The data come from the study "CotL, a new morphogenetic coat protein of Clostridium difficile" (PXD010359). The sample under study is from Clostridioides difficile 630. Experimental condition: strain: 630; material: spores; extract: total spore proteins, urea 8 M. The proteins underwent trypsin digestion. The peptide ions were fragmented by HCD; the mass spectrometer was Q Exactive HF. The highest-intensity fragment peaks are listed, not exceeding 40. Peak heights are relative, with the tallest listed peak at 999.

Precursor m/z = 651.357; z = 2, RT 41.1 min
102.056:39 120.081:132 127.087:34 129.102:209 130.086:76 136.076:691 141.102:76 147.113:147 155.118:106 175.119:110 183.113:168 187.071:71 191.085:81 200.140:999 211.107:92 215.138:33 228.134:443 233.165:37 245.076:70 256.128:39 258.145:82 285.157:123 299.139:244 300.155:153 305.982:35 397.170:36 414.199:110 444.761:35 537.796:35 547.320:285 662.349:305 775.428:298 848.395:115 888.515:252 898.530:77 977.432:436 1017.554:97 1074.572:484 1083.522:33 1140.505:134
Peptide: NLGELLDSK[Carbamidomethyl]QK
Confidence: more likely than not, 75%
Not ruled out: -
Assigned peaks:
| m/z | ion |
|---|---|
| 102.06 | Imm-E |
| 129.10 | y(1)-H2O |
| 130.09 | y(1)-NH3 |
| 147.11 | y(1) |
| 187.07 | int(GE) |
| 200.14 | a(2) |
| 211.11 | b(2)-NH3 |
| 228.13 | b(2) |
| 258.15 | y(2)-NH3 |
| 285.16 | b(3) |
| 300.16 | int(LGE) |
| 397.17 | b(4)-NH3 |
| 414.20 | b(4) |
| 444.76 | y(7)^2 |
| 537.80 | y(9)^2 |
| 547.32 | y(4) |
| 662.35 | y(5) |
| 775.43 | y(6) |
| 888.52 | y(7) |
| 1017.55 | y(8) |
| 1074.57 | y(9) |